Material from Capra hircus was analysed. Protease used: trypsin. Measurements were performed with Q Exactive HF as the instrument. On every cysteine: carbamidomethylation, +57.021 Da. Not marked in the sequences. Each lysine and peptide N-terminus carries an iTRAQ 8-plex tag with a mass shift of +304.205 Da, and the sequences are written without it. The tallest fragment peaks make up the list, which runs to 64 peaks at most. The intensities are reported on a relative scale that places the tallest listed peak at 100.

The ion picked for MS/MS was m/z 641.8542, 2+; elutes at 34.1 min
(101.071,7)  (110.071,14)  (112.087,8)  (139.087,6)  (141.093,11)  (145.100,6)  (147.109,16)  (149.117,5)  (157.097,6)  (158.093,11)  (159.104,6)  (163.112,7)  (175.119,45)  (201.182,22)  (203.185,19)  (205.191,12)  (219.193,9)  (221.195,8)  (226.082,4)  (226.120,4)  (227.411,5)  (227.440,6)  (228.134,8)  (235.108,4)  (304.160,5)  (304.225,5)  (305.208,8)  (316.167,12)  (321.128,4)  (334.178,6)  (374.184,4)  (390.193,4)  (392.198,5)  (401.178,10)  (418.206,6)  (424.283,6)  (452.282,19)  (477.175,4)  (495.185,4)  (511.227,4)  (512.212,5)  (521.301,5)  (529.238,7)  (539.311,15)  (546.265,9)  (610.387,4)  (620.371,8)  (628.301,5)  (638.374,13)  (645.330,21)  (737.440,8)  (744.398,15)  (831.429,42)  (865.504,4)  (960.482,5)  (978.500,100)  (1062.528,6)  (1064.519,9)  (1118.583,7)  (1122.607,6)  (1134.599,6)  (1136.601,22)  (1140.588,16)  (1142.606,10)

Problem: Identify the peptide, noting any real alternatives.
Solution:
1) FSVVQNER	0.99

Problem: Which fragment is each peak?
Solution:
y1 +R	175.12
y2 +E	304.16
y3 +N	418.21
y4 +Q	546.27
y5 +V	645.33
y6 +V	744.40
y7 +S	831.43
b1 +F	452.28
b2 +S	539.31
b3 +V	638.37
b4 +V	737.44
b5 +Q	865.50
y1-NH3	158.09
y3-NH3	401.18
y4-NH3	529.24
y5-NH3	628.30
b2-H2O	521.30
b3-H2O	620.37
a1	424.28
a3	610.39
immonium Q	101.07
immonium R-NH3	112.09

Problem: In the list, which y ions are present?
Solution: y1, y2, y3, y4, y5, y6 and y7.

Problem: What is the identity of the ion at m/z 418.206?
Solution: m/z 418.206 is labelled y3, which refers to the last 3 residues (NER), charge 1+.

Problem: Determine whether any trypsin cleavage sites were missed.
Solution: No site was missed.